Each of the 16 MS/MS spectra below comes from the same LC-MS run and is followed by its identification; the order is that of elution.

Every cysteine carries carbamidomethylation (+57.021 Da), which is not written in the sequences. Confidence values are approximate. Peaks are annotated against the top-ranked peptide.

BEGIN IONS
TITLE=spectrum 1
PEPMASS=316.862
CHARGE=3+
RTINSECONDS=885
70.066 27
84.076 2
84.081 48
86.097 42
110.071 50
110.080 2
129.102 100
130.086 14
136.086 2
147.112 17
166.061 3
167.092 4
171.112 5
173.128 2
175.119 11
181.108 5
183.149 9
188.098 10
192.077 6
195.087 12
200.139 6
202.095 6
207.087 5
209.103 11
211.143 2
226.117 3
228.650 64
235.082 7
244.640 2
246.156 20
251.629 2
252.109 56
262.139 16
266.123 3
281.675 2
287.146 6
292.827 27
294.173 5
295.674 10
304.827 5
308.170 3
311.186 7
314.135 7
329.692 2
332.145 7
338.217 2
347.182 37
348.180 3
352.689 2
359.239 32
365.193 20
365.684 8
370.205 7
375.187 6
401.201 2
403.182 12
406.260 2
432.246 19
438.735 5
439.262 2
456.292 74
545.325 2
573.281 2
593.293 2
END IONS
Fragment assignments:
* 70.066 = P immonium
* 84.081 = K-NH3 immonium
* 86.097 = L/I immonium
* 110.071 = H immonium
* 175.119 = y1
* 183.149 = internal PL-CO
* 211.143 = internal PL
* 228.650 = y4++
* 235.082 = b2-NH3
* 246.156 = y2
* 252.109 = b2
* 295.674 = b5++
* 311.186 = parent-NH3+++
* 347.182 = b3-H2O
* 359.239 = y3
* 365.193 = b3
* 406.260 = y7++
* 439.262 = y4-NH3
* 456.292 = y4
Sequence: HNLKPLAR (prob. 0.99)
Elemental formula: C42H73N15O10; Explained intensity: 58%; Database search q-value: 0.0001; Protein match: Mitochondrial 3-ketoacyl-coa thiolase (PSYICH_LOCUS5255, A0A9P0CQI2); Residues: 274-281

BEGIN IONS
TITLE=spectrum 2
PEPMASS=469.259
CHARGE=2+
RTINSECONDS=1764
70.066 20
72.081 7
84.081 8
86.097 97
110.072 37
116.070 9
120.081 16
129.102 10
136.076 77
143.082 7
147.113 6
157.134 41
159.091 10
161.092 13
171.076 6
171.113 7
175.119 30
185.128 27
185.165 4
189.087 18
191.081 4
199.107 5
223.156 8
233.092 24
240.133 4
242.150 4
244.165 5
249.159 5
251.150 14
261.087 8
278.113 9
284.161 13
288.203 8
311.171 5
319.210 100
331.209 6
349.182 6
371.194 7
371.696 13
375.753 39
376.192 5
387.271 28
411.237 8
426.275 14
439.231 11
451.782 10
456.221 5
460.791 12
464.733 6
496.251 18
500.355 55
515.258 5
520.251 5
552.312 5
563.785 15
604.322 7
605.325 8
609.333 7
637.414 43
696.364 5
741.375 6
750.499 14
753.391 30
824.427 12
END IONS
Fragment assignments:
* 86.097 = L/I immonium
* 120.081 = F immonium
* 157.134 = a2
* 175.119 = y1
* 185.128 = b2
* 242.150 = b3
* 311.171 = b4-H2O
* 349.182 = y3
* 496.251 = y4
* 609.333 = y5
* 696.364 = y6
* 753.391 = y7
* 824.427 = y8
Sequence: LAGSIFSSR (prob. 0.99)
Elemental formula: C41H68N12O13; Explained intensity: 28%; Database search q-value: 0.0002; Protein match: Uncharacterized protein (PSYICH_LOCUS576, A0A9P0CCF4); Residues: 389-397

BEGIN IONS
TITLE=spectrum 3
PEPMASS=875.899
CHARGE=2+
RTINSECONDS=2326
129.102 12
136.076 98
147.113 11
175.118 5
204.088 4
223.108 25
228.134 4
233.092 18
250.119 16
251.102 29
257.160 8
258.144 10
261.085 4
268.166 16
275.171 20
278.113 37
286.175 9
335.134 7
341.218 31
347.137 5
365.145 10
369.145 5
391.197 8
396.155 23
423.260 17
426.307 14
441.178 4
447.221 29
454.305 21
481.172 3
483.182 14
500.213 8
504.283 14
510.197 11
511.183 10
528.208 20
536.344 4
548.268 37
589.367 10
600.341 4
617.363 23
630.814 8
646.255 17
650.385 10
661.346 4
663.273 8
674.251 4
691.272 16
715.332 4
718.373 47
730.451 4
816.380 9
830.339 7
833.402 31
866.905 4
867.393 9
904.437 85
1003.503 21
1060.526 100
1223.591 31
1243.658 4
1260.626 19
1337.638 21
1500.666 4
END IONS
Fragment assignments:
* 129.102 = y1-H2O
* 136.076 = Y immonium
* 147.113 = y1
* 223.108 = a2
* 228.134 = internal GVA
* 233.092 = b2-H2O
* 250.119 = internal YN-CO
* 251.102 = b2
* 257.160 = y2-H2O
* 258.144 = y2-NH3
* 275.171 = y2
* 278.113 = internal YN
* 335.134 = internal NYG
* 347.137 = internal SYN-H2O
* 365.145 = internal SYN
* 391.197 = internal YGVA
* 396.155 = b3-H2O
* 441.178 = internal YNY
* 447.221 = y4
* 500.213 = a4
* 510.197 = b4-H2O
* 511.183 = b4-NH3
* 528.208 = b4
* 548.268 = y5
* 661.346 = y6
* 663.273 = a5
* 674.251 = b5-NH3
* 691.272 = b5
* 718.373 = y7
* 816.380 = y8-NH3
* 830.339 = b7-NH3
* 833.402 = y8
* 867.393 = parent-NH3++
* 904.437 = y9
* 1003.503 = y10
* 1060.526 = y11
* 1223.591 = y12
* 1337.638 = y13
Sequence: YSYNYGVADGLTGDQK (prob. 0.99)
Elemental formula: C77H111N19O28; Explained intensity: 76%; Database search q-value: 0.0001; Protein match: Uncharacterized protein (PSYICH_LOCUS6125, A0A9P0GCN1); Residues: 70-85

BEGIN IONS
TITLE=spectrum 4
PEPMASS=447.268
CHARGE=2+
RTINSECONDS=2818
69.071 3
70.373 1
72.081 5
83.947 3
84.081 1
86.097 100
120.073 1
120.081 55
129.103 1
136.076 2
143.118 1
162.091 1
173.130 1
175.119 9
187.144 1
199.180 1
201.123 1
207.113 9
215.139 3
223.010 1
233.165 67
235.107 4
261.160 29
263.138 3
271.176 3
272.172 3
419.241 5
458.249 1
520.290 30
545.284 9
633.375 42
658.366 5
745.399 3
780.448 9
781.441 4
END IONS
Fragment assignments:
* 86.097 = L/I immonium
* 120.081 = F immonium
* 175.119 = y1
* 187.144 = internal IT-CO
* 215.139 = internal IT
* 233.165 = a2
* 261.160 = b2
* 271.176 = y2-NH3
* 419.241 = y3
* 520.290 = y4
* 633.375 = y5
* 780.448 = y6
Sequence: IFITMIR (prob. 0.99)
Elemental formula: C42H72N10O9S; Explained intensity: 84%; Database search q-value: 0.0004; Protein match: Uncharacterized protein (PSYICH_LOCUS2424, A0A9P0CIP7); Residues: 127-133
Looks chimeric with: FSISWPR, 2+, precursor 446.74. Ions: b2 235.107, y2 272.172, y3 458.249, y4 545.284, y5 658.366, y6 745.399

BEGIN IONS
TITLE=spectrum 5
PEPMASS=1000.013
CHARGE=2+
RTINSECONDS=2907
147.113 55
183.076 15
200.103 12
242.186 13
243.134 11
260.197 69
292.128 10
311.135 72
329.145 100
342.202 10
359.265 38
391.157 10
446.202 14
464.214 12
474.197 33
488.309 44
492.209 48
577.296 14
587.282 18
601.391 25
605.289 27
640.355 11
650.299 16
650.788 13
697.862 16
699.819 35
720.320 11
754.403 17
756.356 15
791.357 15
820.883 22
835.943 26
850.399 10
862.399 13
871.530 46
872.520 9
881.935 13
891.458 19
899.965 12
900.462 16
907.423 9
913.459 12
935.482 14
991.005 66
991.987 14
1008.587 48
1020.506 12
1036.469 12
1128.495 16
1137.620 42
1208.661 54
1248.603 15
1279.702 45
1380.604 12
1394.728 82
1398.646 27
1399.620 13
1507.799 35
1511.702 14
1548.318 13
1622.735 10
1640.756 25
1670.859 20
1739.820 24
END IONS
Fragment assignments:
* 147.113 = y1
* 183.076 = b2-H2O
* 200.103 = internal AQ
* 242.186 = y2-H2O
* 243.134 = internal IE
* 260.197 = y2
* 292.128 = internal QY
* 311.135 = b3-H2O
* 329.145 = b3
* 342.202 = internal VIE
* 359.265 = y3
* 464.214 = a4
* 474.197 = b4-H2O
* 488.309 = y4
* 492.209 = b4
* 577.296 = a5
* 587.282 = b5-H2O
* 601.391 = y5
* 605.289 = b5
* 640.355 = y12++
* 697.862 = y13++
* 699.819 = b13++
* 720.320 = b6
* 754.403 = y14++
* 756.356 = b14++
* 791.357 = b7
* 820.883 = b15++
* 835.943 = y15++
* 862.399 = b8
* 871.530 = y8
* 891.458 = y16-NH3++
* 899.965 = y16++
* 900.462 = y16++ isotope
* 935.482 = y17++
* 991.005 = parent-H2O++
* 1008.587 = y9
* 1128.495 = b10
* 1137.620 = y10
* 1208.661 = y11
* 1279.702 = y12
* 1380.604 = b13-H2O
* 1394.728 = y13
* 1398.646 = b13
* 1507.799 = y14
* 1511.702 = b14
* 1622.735 = b15-H2O
* 1640.756 = b15
* 1670.859 = y15
* 1739.820 = b16
Sequence: EAQYLDAAEHGNVIEVIK (prob. 0.99)
Elemental formula: C88H139N23O30; Explained intensity: 89%; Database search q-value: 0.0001; Protein match: Vitellogenin (PSYICH_LOCUS4678, A0A9P0GB72); Residues: 199-216

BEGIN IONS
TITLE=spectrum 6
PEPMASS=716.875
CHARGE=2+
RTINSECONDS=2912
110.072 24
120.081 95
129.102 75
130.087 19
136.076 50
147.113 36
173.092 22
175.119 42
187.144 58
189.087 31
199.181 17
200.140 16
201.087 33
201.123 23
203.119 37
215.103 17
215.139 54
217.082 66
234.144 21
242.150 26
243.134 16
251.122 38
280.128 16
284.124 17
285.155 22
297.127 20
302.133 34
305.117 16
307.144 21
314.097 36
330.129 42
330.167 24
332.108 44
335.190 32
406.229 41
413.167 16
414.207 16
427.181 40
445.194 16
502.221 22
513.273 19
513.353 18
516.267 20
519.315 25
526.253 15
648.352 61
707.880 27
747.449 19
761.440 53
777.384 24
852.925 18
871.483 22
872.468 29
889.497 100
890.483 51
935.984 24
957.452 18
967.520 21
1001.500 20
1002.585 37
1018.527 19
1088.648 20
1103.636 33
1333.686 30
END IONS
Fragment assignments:
* 129.102 = y1-H2O
* 130.087 = y1-NH3
* 147.113 = y1
* 173.092 = a2
* 201.087 = b2
* 284.124 = b3-H2O
* 302.133 = b3
* 307.144 = y2
* 526.253 = b5-NH3
* 777.384 = y6
* 1001.500 = y8-NH3
* 1018.527 = y8
Sequence: AETLQLELEVCK (prob. 0.90)
Elemental formula: C61H105N15O22S; Explained intensity: 17%; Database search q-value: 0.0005; Protein match: Dynactin subunit 1 (PSYICH_LOCUS1120, A0A9P0CD10); Residues: 329-340

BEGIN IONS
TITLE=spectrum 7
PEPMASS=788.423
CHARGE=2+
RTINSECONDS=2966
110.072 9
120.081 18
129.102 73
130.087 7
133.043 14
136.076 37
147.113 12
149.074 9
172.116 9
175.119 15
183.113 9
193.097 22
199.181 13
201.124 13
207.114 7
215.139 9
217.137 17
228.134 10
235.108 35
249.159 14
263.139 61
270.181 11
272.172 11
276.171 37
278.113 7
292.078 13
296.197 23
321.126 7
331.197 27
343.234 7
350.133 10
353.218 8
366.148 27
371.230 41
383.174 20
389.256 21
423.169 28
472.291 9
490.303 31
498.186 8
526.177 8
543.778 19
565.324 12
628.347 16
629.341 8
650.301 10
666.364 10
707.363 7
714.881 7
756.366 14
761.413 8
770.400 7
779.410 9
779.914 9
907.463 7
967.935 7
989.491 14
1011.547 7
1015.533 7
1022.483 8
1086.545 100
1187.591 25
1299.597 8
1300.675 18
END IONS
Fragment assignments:
* 120.081 = F immonium
* 129.102 = y1-H2O
* 130.087 = y1-NH3
* 147.113 = y1
* 276.171 = b2
* 331.197 = y3
* 343.234 = internal KLT
* 389.256 = b3
* 472.291 = b4-H2O
* 490.303 = b4
* 543.778 = y10++
* 714.881 = y13++
* 779.410 = parent-H2O++
* 779.914 = parent-NH3++
* 989.491 = y9
* 1086.545 = y10
* 1187.591 = y11
* 1300.675 = y12
Sequence: FKLTPPFGDELPSK (prob. 0.99)
Elemental formula: C75H114N16O21; Explained intensity: 40%; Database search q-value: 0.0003; Protein match: Aconitate hydratase, mitochondrial (PSYICH_LOCUS15597, A0A9P0GMS2); Residues: 528-541

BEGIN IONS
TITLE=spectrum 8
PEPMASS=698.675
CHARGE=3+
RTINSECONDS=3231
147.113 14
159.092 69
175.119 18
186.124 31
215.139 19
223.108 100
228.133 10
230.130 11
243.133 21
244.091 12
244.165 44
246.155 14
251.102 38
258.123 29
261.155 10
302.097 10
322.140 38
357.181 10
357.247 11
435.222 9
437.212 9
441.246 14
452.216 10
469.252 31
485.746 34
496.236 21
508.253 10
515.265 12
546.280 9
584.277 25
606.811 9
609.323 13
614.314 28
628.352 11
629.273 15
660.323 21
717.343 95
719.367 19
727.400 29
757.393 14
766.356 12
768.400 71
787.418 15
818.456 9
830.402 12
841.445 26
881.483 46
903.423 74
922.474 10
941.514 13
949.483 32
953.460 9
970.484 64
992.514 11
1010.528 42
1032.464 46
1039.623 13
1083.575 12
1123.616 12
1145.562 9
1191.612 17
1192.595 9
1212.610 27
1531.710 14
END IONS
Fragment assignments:
* 159.092 = W immonium
* 175.119 = y1
* 215.139 = internal IE-CO
* 223.108 = a2
* 230.130 = internal WA-CO
* 243.133 = internal IE
* 246.155 = y2
* 251.102 = b2
* 258.123 = internal WA
* 322.140 = b3
* 435.222 = b4
* 452.216 = y7++
* 546.280 = y4
* 660.323 = y5
* 717.343 = y6
* 766.356 = y13++
* 830.402 = y14++
* 903.423 = y7
* 922.474 = y16++
* 949.483 = b9
* 1032.464 = y8
* 1145.562 = y9
* 1191.612 = b11
* 1531.710 = y13
Sequence: SYALKPGTMIEWGNNWAR (prob. 0.90)
Elemental formula: C95H140N26O26S; Explained intensity: 47%; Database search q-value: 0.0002; Protein match: NIPSNAP domain-containing protein (PSYICH_LOCUS609, A0A9P0G696); Residues: 174-191

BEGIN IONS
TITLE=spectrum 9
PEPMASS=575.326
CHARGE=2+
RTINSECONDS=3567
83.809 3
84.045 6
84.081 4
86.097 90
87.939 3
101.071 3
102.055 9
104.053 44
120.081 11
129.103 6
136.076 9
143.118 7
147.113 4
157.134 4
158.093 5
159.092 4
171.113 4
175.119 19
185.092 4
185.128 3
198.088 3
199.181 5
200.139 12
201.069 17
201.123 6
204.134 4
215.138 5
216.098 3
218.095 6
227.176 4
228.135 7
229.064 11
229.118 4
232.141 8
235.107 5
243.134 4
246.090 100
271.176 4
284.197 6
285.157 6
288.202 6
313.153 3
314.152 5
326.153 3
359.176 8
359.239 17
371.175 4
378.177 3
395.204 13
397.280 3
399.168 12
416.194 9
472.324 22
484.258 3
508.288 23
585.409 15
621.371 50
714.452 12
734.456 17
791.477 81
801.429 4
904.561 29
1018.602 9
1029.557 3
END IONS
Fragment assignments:
* 86.097 = L/I immonium
* 104.053 = M immonium
* 136.076 = Y immonium
* 143.118 = internal IG-CO
* 158.093 = y1-NH3
* 171.113 = internal IG
* 175.119 = y1
* 199.181 = internal II-CO
* 200.139 = internal NI-CO
* 218.095 = a2
* 227.176 = internal II
* 228.135 = internal NI
* 229.064 = b2-NH3
* 232.141 = y2
* 246.090 = b2
* 284.197 = internal IGI
* 285.157 = internal NIG
* 359.176 = b3
* 378.177 = y3-NH3
* 395.204 = y3
* 397.280 = internal IGII
* 399.168 = b4-NH3
* 416.194 = b4
* 508.288 = y4
* 621.371 = y5
* 734.456 = y6
* 791.477 = y7
* 904.561 = y8
* 1018.602 = y9
Sequence: MNIGIILYGR (prob. 0.99)
Elemental formula: C52H88N14O13S; Explained intensity: 73%; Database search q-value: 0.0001; Protein match: Chitinase II/V-like catalytic domain-containing protein (PSYICH_LOCUS5929, A0A9P0GBD7); Residues: 265-274

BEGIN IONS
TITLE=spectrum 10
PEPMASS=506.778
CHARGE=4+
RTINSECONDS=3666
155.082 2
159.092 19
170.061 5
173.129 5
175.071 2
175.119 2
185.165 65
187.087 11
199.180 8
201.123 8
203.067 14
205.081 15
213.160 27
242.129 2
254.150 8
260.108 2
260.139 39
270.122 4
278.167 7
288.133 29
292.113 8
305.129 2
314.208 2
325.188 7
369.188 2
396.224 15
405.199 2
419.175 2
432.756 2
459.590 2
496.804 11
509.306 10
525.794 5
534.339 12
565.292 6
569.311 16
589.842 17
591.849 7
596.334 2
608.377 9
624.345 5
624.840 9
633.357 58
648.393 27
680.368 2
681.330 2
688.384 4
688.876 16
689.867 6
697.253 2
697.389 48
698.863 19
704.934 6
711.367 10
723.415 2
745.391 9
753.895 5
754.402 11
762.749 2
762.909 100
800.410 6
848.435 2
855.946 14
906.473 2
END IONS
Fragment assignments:
* 159.092 = W immonium
* 173.129 = internal VT-CO
* 185.165 = a2
* 201.123 = internal VT
* 213.160 = b2
* 260.108 = internal MQ
* 260.139 = internal TW-CO
* 270.122 = internal TW-H2O
* 288.133 = internal TW
* 314.208 = b3
* 325.188 = y5-NH3++
* 419.175 = internal TWM
* 496.804 = y8++
* 589.842 = y9++
* 624.840 = y10-NH3++
* 633.357 = y10++
* 688.384 = y11-H2O++
* 688.876 = y11-NH3++
* 697.389 = y11++
* 723.415 = y6
* 754.402 = y12-NH3++
* 762.909 = y12++
* 855.946 = y13++
* 906.473 = y14++
Sequence: IVTWMQSWIRGYLSRK (prob. 0.99)
Elemental formula: C94H146N26O22S; Explained intensity: 64%; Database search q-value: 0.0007; Protein match: Myosin heavy chain, muscle (PSYICH_LOCUS1747, A0A9P0CBR1); Residues: 781-796

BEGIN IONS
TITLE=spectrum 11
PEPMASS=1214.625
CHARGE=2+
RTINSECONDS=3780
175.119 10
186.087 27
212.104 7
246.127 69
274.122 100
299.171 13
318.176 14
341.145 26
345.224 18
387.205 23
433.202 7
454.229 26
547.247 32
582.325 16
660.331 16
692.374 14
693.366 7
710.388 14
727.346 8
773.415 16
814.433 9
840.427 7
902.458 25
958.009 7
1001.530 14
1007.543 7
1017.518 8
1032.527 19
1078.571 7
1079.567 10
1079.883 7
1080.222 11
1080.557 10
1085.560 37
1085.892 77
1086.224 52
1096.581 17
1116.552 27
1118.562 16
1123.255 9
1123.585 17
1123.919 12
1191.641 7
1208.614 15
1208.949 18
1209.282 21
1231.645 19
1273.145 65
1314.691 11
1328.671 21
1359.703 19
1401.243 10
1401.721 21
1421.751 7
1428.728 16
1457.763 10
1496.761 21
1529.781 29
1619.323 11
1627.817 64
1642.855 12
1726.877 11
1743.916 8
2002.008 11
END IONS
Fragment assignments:
* 186.087 = b2
* 299.171 = b3
* 318.176 = y3
* 433.202 = y4
* 547.247 = y5
* 660.331 = y6
* 773.415 = y7
* 902.458 = y8
* 1001.530 = y9
* 1116.552 = y10
* 1314.691 = y12
* 1428.728 = y13
* 1529.781 = y14
* 1642.855 = y15
* 1726.877 = y16-NH3
* 1743.916 = y16
* 2002.008 = y19
Sequence: GQIQGSNTLTNVVDVELINDGNK (prob. 0.99)
Elemental formula: C101H170N30O39; Explained intensity: 22%; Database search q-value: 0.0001; Protein match: Acetyl-CoA carboxylase (PSYICH_LOCUS350, A0A9P0CJ11); Residues: 730-752

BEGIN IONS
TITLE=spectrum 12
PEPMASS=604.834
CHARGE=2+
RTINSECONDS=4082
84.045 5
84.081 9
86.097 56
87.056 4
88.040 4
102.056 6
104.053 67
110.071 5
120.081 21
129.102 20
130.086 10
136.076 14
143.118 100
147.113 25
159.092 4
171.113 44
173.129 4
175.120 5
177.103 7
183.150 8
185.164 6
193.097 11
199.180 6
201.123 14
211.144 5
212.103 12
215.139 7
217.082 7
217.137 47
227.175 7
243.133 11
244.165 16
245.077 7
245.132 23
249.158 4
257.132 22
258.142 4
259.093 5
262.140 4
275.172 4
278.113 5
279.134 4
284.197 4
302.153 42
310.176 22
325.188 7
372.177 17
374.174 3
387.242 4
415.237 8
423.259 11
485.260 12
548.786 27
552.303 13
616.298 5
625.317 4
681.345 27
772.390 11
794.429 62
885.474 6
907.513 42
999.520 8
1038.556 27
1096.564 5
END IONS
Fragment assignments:
* 84.045 = E-H2O immonium
* 84.081 = K-NH3 immonium
* 86.097 = L/I immonium
* 102.056 = E immonium
* 104.053 = M immonium
* 129.102 = y1-H2O
* 130.086 = y1-NH3
* 136.076 = Y immonium
* 143.118 = a2
* 147.113 = y1
* 171.113 = b2
* 199.180 = internal LL-CO
* 215.139 = internal LE-CO
* 217.137 = internal IM-CO
* 227.175 = internal LL
* 243.133 = internal LE
* 245.132 = internal IM
* 259.093 = internal EE
* 302.153 = b3
* 310.176 = y2
* 372.177 = internal LEE
* 387.242 = a4
* 415.237 = b4
* 423.259 = y3
* 485.260 = internal LLEE
* 552.303 = y4
* 681.345 = y5
* 794.429 = y6
* 907.513 = y7
* 1038.556 = y8
Sequence: GIMLLEELYK (prob. 0.99)
Elemental formula: C56H93N11O16S; Explained intensity: 74%; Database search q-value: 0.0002; Protein match: Mitochondrial fission 1 protein (PSYICH_LOCUS608, A0A9P0CC70); Residues: 54-63

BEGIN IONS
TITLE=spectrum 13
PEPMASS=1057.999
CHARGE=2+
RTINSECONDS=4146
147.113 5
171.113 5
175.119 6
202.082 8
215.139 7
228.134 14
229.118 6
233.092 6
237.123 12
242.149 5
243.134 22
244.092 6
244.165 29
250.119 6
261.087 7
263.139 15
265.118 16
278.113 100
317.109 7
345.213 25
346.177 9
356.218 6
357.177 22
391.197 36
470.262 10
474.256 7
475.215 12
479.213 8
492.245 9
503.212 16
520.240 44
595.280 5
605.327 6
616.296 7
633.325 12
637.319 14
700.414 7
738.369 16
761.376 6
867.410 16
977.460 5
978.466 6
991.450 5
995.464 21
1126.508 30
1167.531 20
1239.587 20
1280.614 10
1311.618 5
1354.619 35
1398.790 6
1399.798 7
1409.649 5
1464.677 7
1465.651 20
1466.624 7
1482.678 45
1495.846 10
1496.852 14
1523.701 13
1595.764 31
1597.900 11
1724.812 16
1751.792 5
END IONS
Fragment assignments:
* 175.119 = y1
* 237.123 = a2
* 265.118 = b2
* 346.177 = b3-H2O
* 479.213 = b4
* 595.280 = y4
* 867.410 = y14-H2O++
* 1167.531 = y9
* 1280.614 = y10
* 1409.649 = y11
* 1523.701 = y12
* 1751.792 = y14
Sequence: TYVDINEISDELQEQYR (prob. 0.90)
Elemental formula: C91H139N23O35; Explained intensity: 14%; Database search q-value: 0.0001; Protein match: AAA+ ATPase domain-containing protein (PSYICH_LOCUS7031, A0A9P0CTB0); Residues: 24-40

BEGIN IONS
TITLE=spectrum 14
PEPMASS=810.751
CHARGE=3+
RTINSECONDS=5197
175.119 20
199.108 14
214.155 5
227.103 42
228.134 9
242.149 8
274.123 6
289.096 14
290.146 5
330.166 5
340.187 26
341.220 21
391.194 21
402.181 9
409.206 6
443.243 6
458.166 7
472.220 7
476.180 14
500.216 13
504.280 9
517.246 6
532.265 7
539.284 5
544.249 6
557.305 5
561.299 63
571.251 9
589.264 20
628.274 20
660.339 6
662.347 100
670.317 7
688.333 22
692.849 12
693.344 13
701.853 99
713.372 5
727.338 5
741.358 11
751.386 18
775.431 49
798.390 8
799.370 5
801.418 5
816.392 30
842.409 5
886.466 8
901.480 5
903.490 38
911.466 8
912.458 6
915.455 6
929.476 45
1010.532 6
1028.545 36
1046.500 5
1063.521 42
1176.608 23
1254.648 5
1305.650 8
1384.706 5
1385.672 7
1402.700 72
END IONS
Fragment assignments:
* 175.119 = y1
* 199.108 = internal PE-CO
* 214.155 = internal QL-CO
* 227.103 = internal PE
* 228.134 = internal VQ
* 242.149 = internal QL
* 274.123 = internal LC
* 289.096 = internal CQ
* 290.146 = y2
* 330.166 = internal SEI
* 340.187 = internal PEL
* 341.220 = internal IVQ
* 391.194 = y3
* 402.181 = internal LCQ
* 443.243 = y8-H2O++
* 458.166 = b5-H2O
* 476.180 = b5
* 500.216 = internal PELC
* 504.280 = y4
* 532.265 = y9++
* 561.299 = y5
* 571.251 = b6-H2O
* 589.264 = b6
* 628.274 = internal PELCQ
* 660.339 = a7
* 662.347 = y6
* 670.317 = b7-H2O
* 688.333 = b7
* 692.849 = y12-H2O++
* 693.344 = y12-NH3++
* 701.853 = y12++
* 741.358 = internal PELCQL
* 751.386 = y13++
* 775.431 = y7
* 799.370 = b8-NH3
* 816.392 = b8
* 886.466 = y8-NH3
* 901.480 = a9
* 903.490 = y8
* 911.466 = b9-H2O
* 912.458 = b9-NH3
* 929.476 = b9
* 1010.532 = b10-H2O
* 1028.545 = b10
* 1046.500 = y9-NH3
* 1063.521 = y9
* 1176.608 = y10
* 1254.648 = b12
* 1305.650 = y11
* 1385.672 = y12-NH3
* 1402.700 = y12
Sequence: AGMSEIVQLVPELCQLTGLTDR (prob. 0.99)
Elemental formula: C103H176N28O35S2; Explained intensity: 93%; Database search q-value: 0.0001; Protein match: Piwi (PSYICH_LOCUS14431, A0A9P0D8T4); Residues: 412-433

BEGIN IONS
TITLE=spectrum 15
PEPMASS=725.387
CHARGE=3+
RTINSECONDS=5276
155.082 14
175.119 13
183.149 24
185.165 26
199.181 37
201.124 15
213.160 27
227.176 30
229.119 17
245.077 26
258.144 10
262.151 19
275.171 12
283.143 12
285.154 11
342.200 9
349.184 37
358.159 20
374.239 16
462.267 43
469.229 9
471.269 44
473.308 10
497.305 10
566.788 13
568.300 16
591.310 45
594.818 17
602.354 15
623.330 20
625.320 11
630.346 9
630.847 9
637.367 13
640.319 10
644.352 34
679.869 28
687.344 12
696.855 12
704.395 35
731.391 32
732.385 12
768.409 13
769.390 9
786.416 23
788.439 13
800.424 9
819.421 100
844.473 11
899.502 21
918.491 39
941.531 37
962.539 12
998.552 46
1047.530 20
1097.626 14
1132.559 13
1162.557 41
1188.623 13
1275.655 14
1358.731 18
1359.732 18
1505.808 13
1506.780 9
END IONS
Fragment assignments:
* 175.119 = y1
* 185.165 = a2
* 213.160 = b2
* 262.151 = y2
* 285.154 = internal VNA
* 342.200 = internal LLD
* 349.184 = y3
* 358.159 = internal LDE
* 462.267 = y4
* 497.305 = b5
* 591.310 = y5
* 704.395 = y6
* 768.409 = b8-H2O
* 769.390 = b8-NH3
* 786.416 = b8
* 819.421 = y7
* 899.502 = b9
* 918.491 = y8
* 1047.530 = y9
* 1162.557 = y10
* 1275.655 = y11
Sequence: IVVNAMSALLDEVDLELSSR (prob. 0.99)
Elemental formula: C93H160N24O33S; Explained intensity: 43%; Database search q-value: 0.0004; Protein match: Resistance to inhibitors of cholinesterase protein 3 N-terminal domain-containing protein (PSYICH_LOCUS11510, A0A9P0D4I6); Residues: 279-298

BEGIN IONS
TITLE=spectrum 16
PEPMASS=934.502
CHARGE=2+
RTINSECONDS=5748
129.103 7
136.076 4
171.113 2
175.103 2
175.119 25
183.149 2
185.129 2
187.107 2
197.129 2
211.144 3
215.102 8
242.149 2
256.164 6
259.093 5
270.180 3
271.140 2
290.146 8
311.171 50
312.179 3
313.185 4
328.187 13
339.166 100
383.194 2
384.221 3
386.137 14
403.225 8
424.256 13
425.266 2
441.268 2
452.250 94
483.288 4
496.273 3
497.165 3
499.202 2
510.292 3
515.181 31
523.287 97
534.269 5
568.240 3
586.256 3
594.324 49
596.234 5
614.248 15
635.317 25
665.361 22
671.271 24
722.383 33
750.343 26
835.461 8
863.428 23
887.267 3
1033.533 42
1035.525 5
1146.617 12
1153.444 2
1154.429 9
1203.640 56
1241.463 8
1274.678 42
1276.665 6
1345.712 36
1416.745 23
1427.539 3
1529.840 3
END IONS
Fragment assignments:
* 171.113 = internal GL
* 175.119 = y1
* 185.129 = internal LA
* 242.149 = internal AGL
* 256.164 = internal LAA
* 270.180 = internal GVL
* 271.140 = internal AAAG
* 290.146 = y2
* 311.171 = a4
* 313.185 = internal AAGL
* 339.166 = b4
* 403.225 = y3
* 424.256 = a5
* 452.250 = b5
* 523.287 = b6
* 534.269 = y4
* 594.324 = b7
* 635.317 = y5
* 665.361 = b8
* 722.383 = b9
* 750.343 = y6
* 835.461 = b10
* 863.428 = y7
* 1033.533 = y9
* 1146.617 = y10
* 1203.640 = y11
* 1274.678 = y12
* 1345.712 = y13
* 1416.745 = y14
* 1529.840 = y15
Sequence: [Gln->pyro-Glu]-QAGVLAAAGLVAIDTMIDR (prob. 0.99)
Elemental formula: C81H138N22O26S; Explained intensity: 80%; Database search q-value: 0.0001; Protein match: Aromatic amino acid beta-eliminating lyase/threonine aldolase domain-containing protein (PSYICH_LOCUS7012, A0A9P0CUS0); Residues: 250-268

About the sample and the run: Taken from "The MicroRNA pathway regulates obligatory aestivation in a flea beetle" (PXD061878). Species of origin: Psylliodes chrysocephalus. Sample conditions: material: whole body, adult females (pool of 4). For digestion, trypsin was used. The spectra come from Q Exactive, and fragmentation was by HCD.